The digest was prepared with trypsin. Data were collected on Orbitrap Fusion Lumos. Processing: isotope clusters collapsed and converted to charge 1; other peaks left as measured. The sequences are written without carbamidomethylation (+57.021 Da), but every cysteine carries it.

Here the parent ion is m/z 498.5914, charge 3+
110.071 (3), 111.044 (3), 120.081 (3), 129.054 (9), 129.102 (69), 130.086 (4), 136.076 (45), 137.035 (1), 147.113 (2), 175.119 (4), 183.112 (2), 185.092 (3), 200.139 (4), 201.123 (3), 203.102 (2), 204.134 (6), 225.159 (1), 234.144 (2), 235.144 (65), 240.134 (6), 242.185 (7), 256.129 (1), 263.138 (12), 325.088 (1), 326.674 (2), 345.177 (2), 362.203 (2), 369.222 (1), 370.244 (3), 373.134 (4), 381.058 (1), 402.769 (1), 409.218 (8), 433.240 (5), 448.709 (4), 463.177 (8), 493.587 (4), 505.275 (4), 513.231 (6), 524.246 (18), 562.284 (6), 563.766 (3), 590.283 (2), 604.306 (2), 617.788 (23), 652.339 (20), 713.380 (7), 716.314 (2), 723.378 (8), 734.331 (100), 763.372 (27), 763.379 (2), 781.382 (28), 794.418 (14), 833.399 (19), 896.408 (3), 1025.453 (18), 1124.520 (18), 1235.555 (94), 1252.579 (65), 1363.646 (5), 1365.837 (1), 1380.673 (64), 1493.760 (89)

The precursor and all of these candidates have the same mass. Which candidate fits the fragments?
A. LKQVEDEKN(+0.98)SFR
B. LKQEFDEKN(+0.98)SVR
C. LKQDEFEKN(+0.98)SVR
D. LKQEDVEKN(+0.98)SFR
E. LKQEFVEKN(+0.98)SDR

A, i.e. LKQVEDEKN(+0.98)SFR. In terms of matched b and y ions, the counts are 16 for A, 6 for B, 6 for C, 12 for D and 6 for E.

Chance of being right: 0.99
Explained peaks: 120.081 immonium F, 175.119 y1+, 225.159 b2-NH3+, 242.185 b2+, 326.674 y5++, 370.244 b3+, 409.218 y3+, 448.709 y7++, 513.231 y8++, 524.246 y4+, 617.788 y10-H2O++, 652.339 y5+, 713.380 b6+, 763.372 y6-H2O+, 781.382 y6+, 896.408 y7+, 1025.453 y8+, 1124.520 y9+, 1235.555 y10-NH3+, 1252.579 y10+, 1363.646 y11-NH3+, 1380.673 y11+, 1493.760 p+